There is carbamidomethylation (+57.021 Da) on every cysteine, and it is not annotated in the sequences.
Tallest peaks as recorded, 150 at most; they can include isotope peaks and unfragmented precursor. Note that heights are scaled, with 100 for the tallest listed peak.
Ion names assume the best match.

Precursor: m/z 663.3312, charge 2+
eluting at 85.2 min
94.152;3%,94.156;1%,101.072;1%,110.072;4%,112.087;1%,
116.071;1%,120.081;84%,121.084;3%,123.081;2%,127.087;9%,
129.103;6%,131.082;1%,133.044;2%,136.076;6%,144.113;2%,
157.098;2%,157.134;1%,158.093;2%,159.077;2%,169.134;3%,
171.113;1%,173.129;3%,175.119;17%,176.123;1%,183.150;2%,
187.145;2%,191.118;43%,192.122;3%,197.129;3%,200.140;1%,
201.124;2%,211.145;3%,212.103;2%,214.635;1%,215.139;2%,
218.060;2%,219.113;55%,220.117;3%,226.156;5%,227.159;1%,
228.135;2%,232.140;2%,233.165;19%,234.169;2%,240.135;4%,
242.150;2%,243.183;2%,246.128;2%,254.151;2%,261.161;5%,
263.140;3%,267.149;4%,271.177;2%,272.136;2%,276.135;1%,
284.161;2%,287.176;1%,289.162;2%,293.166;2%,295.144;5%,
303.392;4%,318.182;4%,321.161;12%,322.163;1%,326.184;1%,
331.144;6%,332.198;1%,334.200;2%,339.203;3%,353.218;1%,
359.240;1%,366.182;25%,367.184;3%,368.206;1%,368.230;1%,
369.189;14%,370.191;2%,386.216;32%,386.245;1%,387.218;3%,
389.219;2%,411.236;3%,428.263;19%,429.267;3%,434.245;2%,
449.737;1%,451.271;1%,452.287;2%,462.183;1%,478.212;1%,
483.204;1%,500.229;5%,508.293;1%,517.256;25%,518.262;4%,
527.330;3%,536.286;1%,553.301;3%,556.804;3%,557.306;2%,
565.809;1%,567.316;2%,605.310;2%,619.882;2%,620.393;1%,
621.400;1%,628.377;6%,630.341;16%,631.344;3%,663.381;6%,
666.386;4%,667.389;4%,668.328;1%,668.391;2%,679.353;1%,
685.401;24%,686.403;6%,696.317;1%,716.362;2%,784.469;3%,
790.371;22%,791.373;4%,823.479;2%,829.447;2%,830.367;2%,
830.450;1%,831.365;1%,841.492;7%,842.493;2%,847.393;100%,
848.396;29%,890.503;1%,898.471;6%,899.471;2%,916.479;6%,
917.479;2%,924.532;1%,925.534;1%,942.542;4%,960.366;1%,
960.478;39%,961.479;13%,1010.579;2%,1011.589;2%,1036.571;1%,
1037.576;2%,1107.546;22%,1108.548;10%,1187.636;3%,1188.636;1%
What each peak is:
- 175.119: y1
- 289.162: y2
- 386.216: y3
- 517.256: y4
- 630.341: y5
- 790.371: y6
- 847.393: y7
- 960.478: y8
- 1107.546: y9
- 219.113: b2
- 366.182: b3
- 536.286: b5
- 696.317: b6
- 158.093: y1-NH3
- 272.136: y2-NH3
- 368.206: y3-H2O
- 369.189: y3-NH3
- 500.229: y4-NH3
- 830.367: y7-NH3
- 191.118: a2
- 508.293: a5
- 668.328: a6
- 171.113: int LG
- 212.103: int PN
- 218.060: int GC
- 233.165: int FL-CO
- 261.161: int FL
- 267.149: int FF-CO
- 295.144: int FF
- 318.182: int FLG
- 331.144: int LGC
- 462.183: int GCIM
- 478.212: int FLGC
- 112.087: R-NH3 immonium
- 120.081: F immonium
- 133.044: C(cam) immonium
- 121.084: F immonium M+1
- 176.123: y1 M+1
- 192.122: a2 M+1
- 220.117: b2 M+1
- 234.169: int FL-CO M+1
- 367.184: b3 M+1
- 370.191: y3-NH3 M+1
- 387.218: y3 M+1
- 518.262: y4 M+1
- 631.344: y5 M+1
- 791.373: y6 M+1
- 831.365: y7-NH3 M+1
- 848.396: y7 M+1
- 961.479: y8 M+1
- 1108.548: y9 M+1
Candidates:
1. AFFLGCIMPNR (almost certain, 99%)
PTMs: only the fixed ones
Precursor error: +4.4 ppm
Explained intensity: 69%
Measured neutral mass: 1324.648 Da

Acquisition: The sample originates from Methanococcus maripaludis. Recorded for this sample: strain: JJ (DSM 2067); genome: CP026606; material: cells; medium: McSe medium. Digested with trypsin. Acquired on Q Exactive with HCD.